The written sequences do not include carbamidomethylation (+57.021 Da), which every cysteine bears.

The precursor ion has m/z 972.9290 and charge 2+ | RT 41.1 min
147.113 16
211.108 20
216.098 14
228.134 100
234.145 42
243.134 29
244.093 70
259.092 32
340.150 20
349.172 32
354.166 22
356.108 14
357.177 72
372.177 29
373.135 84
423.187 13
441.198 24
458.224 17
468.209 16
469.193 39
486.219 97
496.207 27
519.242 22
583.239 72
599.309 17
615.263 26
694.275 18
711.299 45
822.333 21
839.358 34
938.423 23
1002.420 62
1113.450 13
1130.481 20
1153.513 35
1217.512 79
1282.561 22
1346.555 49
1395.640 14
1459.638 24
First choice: INEELESQYQQSM[Oxidation]DSK
Probability correct: 99%
Modifications: oxidation on M13; Calculated monoisotopic mass: 1943.8419 Da; Explained intensity: 95%
Fragment annotation:
y1 147.113
b2-NH3 211.108
internal-SQ 216.098
b2 228.134
y2 234.145
internal-EL 243.134
internal-NE 244.093
internal-EE 259.092
b3-NH3 340.150
y3 349.172
internal-EEL-H2O 354.166
b3 357.177
internal-EEL 372.177
internal-NEE 373.135
a4 458.224
b4-H2O 468.209
b4-NH3 469.193
b4 486.219
y4 496.207
y5-CH4SO 519.242
y5 583.239
b5 599.309
y6-NH3 694.275
y6 711.299
y7-NH3 822.333
y7 839.358
y8-CH4SO 938.423
y8 1002.420
y9-NH3 1113.450
y9 1130.481
y10-CH4SO 1153.513
y10 1217.512
y11-CH4SO 1282.561
y11 1346.555
y12-CH4SO 1395.640
y12 1459.638

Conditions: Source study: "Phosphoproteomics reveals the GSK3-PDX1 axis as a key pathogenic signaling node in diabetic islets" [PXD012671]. Species listed for the study: Homo sapiens and Mus musculus. The study maps proteome and phosphoproteome remodeling in pancreatic islets of obese diabetic mice versus controls and in human islets chronically exposed to high glucose, to identify signaling nodes such as GSK3-PDX1 that control insulin secretion. Only one human islet run is present here. Experimental condition: material: pancreatic islets. Proteins were digested with trypsin. Data were collected with HCD fragmentation on Q Exactive.